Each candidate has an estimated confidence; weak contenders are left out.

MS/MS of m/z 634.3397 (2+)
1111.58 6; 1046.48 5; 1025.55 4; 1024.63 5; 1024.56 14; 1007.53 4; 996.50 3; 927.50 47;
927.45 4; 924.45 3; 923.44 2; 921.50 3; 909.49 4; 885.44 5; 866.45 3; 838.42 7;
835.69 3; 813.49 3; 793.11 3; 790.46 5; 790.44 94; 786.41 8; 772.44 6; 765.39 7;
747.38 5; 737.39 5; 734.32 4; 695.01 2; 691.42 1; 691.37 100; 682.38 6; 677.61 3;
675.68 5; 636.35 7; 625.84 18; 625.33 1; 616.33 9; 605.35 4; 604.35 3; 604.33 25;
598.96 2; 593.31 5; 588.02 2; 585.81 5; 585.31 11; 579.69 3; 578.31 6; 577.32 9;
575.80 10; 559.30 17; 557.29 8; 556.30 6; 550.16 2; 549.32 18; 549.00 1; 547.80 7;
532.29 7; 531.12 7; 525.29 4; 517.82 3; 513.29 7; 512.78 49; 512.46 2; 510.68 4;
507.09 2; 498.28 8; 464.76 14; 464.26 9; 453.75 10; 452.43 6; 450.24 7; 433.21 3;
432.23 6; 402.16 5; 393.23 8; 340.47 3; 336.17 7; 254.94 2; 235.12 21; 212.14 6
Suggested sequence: VGSPHVSTASAVR
P(correct): 0.99
Chemical formula: C53H90N18O18; Precursor error: -2.5 ppm; Cleavages seen: 7 of 12; Source protein: Probable D-lactate dehydrogenase, mitochondrial (Ldhd, Q7TNG8); Protein positions: 39-51; Species: Mus musculus; Specificity: one end was not made by the enzyme
Explained peaks: int. PH (235.12); y9^2 (464.26); y10^2 (512.78); a6 (549.32); y11^2 (556.30); b6-18 (559.30); y12-18^2 (575.80); b6 (577.32); y6 (604.35); parent-18^2 (625.33); parent-17^2 (625.84); y7 (691.37); a8 (737.39); b8-18 (747.38); b8 (765.39); y8-18 (772.44); y8 (790.44); y9-18 (909.49); y9 (927.50); y10-17 (1007.53); y10 (1024.56); y11 (1111.58)

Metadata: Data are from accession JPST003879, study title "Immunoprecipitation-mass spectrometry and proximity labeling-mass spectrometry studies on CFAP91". Sample source (organism): Mus musculus. Sample details: method: nanoLC-MS/MS, timsTOF Pro. The enzyme used for digestion was trypsin.